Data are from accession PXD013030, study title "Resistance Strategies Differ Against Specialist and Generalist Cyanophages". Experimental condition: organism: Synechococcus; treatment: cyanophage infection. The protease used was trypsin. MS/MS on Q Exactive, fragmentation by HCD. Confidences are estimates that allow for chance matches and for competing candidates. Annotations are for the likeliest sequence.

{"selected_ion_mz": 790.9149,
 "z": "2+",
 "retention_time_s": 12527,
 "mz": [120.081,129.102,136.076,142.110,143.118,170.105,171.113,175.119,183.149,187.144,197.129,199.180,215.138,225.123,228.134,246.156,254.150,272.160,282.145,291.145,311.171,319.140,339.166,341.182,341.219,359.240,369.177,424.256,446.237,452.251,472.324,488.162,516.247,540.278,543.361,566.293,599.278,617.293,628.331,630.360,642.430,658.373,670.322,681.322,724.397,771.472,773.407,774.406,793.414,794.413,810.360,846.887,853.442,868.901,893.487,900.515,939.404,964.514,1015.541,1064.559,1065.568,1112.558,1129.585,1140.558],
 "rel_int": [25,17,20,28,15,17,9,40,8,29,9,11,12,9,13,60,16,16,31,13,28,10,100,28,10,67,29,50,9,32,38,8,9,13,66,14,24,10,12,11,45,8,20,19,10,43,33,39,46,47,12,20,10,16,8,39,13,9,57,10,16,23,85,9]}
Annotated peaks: 175.119 y1 +R, 246.156 y2 +A, 359.240 y3 +L, 472.324 y4 +L, 543.361 y5 +A, 642.430 y6 +V, 771.472 y7 +E, 900.515 y8 +E, 1015.541 y9 +D, 1129.585 y10 +N, 225.123 b2 +[-17.0265]-QL, 282.145 b3 +G, 339.166 b4 +G, 452.251 b5 +L, 566.293 b6 +N, 681.322 b7 +D, 810.360 b8 +E, 939.404 b9 +E, 1112.558 y10-17, 197.129 a2, 254.150 a3, 311.171 a4, 424.256 a5, 143.118 internal LG-28, 171.113 internal LG, 228.134 internal LN, 341.219 internal LGGL, 488.162 internal NDEE
Peptide call: [-17.0265]-QLGGLNDEEVALLAR - very high
Elemental formula: C68H113N19O24 | Precursor error: -3.4 ppm | Explained intensity: 59% | Bond coverage: 13 of 14 | Precursor neutral mass: 1579.815 Da | Order taken from the database: Q1-L2